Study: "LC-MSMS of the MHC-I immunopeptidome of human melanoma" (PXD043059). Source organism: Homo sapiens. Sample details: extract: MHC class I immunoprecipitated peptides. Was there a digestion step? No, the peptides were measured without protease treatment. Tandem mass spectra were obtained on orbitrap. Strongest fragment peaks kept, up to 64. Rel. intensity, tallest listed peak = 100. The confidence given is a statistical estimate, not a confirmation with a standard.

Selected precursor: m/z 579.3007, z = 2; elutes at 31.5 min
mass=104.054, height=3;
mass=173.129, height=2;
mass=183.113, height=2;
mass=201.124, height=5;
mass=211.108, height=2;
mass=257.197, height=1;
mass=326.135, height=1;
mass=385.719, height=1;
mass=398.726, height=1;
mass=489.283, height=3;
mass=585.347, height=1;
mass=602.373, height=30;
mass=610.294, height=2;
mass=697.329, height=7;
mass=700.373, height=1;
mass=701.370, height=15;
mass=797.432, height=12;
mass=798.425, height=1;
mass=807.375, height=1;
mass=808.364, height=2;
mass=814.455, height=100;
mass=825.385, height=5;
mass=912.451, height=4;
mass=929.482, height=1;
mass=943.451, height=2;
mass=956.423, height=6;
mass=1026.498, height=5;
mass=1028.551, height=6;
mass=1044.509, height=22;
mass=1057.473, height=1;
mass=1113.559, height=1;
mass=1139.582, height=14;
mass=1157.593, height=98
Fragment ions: y5 (602.373) | y7 (814.455) | y8 (929.482) | y9 (1028.551) | b9 (1026.498) | y5-17 (585.347) | y6-17 (700.373) | y7-17 (797.432) | y7-18^2 (398.726) | y8-17 (912.451) | b2-18 (211.108) | b3-18 (326.135) | a2 (201.124) | p (1157.593)
Best match: EVDPDGRRTL, 0.99
Modified residues: none; Chemical formula: C47H80N16O18; Calculated mass: 1156.5836 Da; Cleavages seen: 5 of 9; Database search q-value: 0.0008; Species: Homo sapiens; Residues whose order the peaks leave open: P4-D5, G6-T9
Probable co-eluting peptide: VTMQSGRQSY, charge 2, m/z 578.78; its peaks: y5 (610.294) | y6 (697.329) | y7 (825.385) | y8 (956.423) | y9 (1057.473)